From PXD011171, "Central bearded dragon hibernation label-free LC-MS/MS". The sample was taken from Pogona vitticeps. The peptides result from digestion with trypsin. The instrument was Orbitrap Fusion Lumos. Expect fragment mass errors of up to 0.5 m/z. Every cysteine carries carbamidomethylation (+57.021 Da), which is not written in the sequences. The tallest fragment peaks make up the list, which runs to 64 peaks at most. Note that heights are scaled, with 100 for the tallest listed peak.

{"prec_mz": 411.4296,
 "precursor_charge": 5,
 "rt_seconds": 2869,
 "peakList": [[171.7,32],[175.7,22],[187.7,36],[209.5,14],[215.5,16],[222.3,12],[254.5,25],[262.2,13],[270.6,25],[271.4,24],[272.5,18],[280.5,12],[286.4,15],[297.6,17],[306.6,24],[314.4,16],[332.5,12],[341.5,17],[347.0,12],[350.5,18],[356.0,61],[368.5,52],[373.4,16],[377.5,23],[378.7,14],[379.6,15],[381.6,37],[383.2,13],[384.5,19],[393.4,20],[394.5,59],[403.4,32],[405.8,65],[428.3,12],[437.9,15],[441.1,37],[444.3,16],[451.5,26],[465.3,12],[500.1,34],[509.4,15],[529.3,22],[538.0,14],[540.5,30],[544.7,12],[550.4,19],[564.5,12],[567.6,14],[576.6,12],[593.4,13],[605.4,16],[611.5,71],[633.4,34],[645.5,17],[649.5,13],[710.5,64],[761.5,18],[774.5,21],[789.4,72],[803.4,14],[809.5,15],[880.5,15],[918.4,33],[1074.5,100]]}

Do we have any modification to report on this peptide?
No modification to report.

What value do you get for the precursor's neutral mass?
2052.112 Da, found by subtracting 1.00728 from the m/z and multiplying the difference by 5.

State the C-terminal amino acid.
It is lysine (K).

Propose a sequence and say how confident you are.
1) GVDRTPYLGDVAVVAHAGKK, 0.99

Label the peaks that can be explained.
y4 (403.4), y5 (540.5), y6 (611.5), y7 (710.5), y7^2 (356.0), y8 (809.5), y9 (880.5), y9^2 (441.1), y12^2 (576.6), y15^3 (509.4), b4 (428.3), b5 (529.3), b7 (789.4), b10 (1074.5), b10^2 (538.0), y6-H2O (593.4), a7 (761.5), y13^2 or y18^3 (633.4)

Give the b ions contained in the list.
b4, b5, b7 and b10.

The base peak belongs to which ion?
m/z 1074.5 is labelled b10, which refers to the first 10 residues (GVDRTPYLGD), charge 1+.

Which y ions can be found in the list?
y4, y5, y6, y7, y8, y9, y12 and y15.

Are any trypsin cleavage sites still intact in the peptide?
Uncut after R4 and K19; total 2.